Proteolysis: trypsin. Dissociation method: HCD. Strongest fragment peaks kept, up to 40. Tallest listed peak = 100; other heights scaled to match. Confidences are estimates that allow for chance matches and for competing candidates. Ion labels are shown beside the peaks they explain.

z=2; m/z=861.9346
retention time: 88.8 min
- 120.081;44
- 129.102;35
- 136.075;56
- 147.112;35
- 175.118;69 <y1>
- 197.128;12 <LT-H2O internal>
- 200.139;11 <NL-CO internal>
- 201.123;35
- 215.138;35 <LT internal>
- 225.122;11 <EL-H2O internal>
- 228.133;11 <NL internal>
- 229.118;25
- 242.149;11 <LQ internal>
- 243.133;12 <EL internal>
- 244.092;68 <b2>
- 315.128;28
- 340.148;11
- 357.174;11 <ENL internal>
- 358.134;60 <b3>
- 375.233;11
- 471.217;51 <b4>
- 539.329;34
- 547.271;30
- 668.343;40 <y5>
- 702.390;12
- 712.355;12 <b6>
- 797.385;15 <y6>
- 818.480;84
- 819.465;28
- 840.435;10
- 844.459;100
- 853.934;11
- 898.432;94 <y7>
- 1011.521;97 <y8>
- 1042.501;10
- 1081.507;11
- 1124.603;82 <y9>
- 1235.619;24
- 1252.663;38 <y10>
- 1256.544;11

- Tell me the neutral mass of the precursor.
  1721.855 Da, where the mass equals 2 times (m/z − 1.00728).

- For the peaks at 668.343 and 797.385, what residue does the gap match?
  They sit 129.042 apart, and that matches glutamate (E) (residue mass 129.043).

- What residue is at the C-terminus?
  Arginine, written R.

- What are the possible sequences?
  (carb)-AENLQLLTENELHR (very high, 99%)

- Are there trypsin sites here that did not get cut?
  No missed sites.